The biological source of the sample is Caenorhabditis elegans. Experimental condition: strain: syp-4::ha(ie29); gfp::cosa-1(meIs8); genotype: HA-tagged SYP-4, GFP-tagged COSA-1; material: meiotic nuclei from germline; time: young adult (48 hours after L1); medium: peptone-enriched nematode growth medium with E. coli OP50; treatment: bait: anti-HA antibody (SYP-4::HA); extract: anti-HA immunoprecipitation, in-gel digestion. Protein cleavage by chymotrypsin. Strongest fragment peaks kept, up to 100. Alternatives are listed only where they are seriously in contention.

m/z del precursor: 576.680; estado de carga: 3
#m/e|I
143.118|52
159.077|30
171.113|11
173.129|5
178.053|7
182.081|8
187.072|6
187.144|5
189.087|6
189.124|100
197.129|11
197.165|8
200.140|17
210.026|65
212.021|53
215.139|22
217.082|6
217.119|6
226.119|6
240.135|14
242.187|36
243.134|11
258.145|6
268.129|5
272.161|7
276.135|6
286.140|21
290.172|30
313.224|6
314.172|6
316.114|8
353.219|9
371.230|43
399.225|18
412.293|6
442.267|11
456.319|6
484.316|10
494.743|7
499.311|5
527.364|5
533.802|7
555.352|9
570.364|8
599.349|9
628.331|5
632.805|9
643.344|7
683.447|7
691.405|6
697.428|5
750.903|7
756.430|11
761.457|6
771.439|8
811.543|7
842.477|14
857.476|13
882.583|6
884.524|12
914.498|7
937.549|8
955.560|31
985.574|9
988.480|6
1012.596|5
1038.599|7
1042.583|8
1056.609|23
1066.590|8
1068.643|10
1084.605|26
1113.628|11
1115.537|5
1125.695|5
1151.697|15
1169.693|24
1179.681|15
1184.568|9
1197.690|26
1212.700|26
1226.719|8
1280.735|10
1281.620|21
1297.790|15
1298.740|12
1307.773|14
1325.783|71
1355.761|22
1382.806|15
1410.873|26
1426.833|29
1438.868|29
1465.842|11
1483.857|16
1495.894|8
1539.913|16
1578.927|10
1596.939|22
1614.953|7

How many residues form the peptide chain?
It has 16 residues.

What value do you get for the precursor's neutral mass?
Multiplying (m/z − 1.00728) by 3 gives a neutral mass of 1727.018 Da.

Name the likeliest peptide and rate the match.
- IKEIAKKAKDAEITGL (0.99)

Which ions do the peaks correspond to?
y2-18: 171.113
y2: 189.124
b2: 242.187
y3-18: 272.161
y3: 290.172
internal IAK: 313.224
internal EIA: 314.172
internal DAE: 316.114
b3-18: 353.219
b3: 371.230
internal KEIA: 442.267
a4: 456.319
b4: 484.316
b5: 555.352
b6: 683.447
b14-18^2: 761.457
b7: 811.543
b8: 882.583
b10: 1125.695
y12-18: 1226.719
a12: 1297.790
b12-18: 1307.773
b12: 1325.783
a13: 1410.873
b13: 1438.868
b14: 1539.913
b15-18: 1578.927
b15: 1596.939
y15: 1614.953

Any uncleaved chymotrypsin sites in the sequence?
No, none.

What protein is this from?
Nucleolin homolog 1 (nucl-1, O45181), residues 557 to 572.

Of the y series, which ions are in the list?
y2, y3 and y15.

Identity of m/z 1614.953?
m/z 1614.953 is y15: the last 15 residues (KEIAKKAKDAEITGL), charge 1+.